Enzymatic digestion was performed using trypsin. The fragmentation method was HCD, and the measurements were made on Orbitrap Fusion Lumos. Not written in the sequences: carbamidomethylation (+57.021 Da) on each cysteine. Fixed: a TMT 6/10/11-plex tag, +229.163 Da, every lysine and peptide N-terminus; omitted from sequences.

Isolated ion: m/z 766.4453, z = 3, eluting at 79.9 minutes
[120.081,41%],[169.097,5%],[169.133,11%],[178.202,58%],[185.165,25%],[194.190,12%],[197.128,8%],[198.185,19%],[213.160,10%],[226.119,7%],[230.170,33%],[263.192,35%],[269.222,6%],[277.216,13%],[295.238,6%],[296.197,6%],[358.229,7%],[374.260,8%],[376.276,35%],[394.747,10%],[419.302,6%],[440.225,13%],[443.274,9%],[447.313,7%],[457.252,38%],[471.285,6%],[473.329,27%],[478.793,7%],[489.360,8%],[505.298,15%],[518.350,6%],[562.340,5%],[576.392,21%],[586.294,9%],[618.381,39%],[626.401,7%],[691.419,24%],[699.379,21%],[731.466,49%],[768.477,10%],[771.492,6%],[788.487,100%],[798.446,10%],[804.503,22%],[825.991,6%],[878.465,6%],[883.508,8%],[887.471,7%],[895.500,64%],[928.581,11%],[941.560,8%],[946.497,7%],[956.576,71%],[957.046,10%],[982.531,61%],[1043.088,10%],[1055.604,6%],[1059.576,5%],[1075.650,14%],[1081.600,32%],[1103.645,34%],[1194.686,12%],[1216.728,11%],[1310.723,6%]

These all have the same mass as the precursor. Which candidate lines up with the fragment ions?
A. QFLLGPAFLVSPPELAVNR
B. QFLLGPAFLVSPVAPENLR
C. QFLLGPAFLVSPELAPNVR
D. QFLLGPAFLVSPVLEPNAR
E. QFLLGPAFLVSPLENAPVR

D, sequence QFLLGPAFLVSPVLEPNAR. Ion types: b and y; matched: 13 for A, 14 for B, 13 for C, 16 for D and 13 for E.

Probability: 99%
Matched peaks: 120.081: imm. F | 169.097: internal PA | 169.133: internal PV-CO | 185.165: internal LV-CO | 197.128: internal PV | 213.160: internal LV | 226.119: internal GPA | 230.170: cleaved tag | 358.229: b1 | 440.225: y4-NH3 | 457.252: y4 | 505.298: b2 | 586.294: y5 | 618.381: b3 | 699.379: y6 | 731.466: b4 | 788.487: b5 | 798.446: y7 | 878.465: y8-NH3 | 895.500: y8 | 928.581: a7 | 956.576: b7 | 982.531: y9 | 1075.650: a8 | 1081.600: y10 | 1103.645: b8 | 1194.686: y11 | 1216.728: b9